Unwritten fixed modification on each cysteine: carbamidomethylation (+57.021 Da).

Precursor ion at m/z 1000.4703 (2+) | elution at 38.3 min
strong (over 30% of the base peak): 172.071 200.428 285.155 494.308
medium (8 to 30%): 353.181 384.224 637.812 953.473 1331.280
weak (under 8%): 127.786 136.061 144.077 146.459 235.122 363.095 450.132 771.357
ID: [+43.0058]-QLVSDCSTISEENPHLK, low, 40%; else anything else, low, 60%
Matched peaks: 494.308: y4; 953.473: y8; 172.071: b1; 285.155: b2; 384.224: b3; 144.077: a1; 363.095: internal SDC; 450.132: internal SDCS

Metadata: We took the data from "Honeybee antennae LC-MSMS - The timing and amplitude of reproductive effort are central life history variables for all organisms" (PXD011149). Material from Apis mellifera was analysed. Proteins were digested with trypsin. These spectra were measured on Q Exactive.